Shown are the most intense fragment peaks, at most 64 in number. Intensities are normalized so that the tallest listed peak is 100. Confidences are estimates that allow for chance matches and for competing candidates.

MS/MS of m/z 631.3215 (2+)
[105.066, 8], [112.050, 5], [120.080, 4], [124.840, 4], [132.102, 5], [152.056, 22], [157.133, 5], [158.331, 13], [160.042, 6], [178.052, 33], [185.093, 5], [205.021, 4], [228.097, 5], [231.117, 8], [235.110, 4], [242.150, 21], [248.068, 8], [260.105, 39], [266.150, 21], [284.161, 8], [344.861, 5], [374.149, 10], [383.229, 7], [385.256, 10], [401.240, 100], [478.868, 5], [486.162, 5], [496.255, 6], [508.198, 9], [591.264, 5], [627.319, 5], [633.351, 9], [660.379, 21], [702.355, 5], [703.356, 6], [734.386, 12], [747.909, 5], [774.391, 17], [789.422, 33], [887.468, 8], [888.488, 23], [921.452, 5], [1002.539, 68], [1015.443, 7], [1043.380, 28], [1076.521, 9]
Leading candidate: VC[Carbamidomethyl]NVEFQPLR [secure, 99%]
Modifications: carbamidomethylation on C2; Elemental formula: C55H88N16O16S; Explained intensity: 32%; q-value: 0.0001; Residues whose order the peaks leave open: V1-C2, F6-Q7, P8-R10
Fragment assignments: {"120.080": "imm. F", "260.105": "b2", "374.149": "b3", "385.256": "y3", "660.379": "y5", "789.422": "y6", "888.488": "y7", "1002.539": "y8"}

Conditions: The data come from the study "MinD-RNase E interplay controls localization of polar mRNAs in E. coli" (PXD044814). Origin (species): Escherichia coli. Experimental condition: strain: chi1488 (minicell-producing); material: minicells (cell poles); extract: anti-GFP pull-down of MS2-GFP-bound RNA, on-bead tryptic digest. Protein cleavage by trypsin. Data acquired on Q Exactive Plus. The peak lists were processed by MaxQuant, which moves fragments of known charge to their 1+ m/z.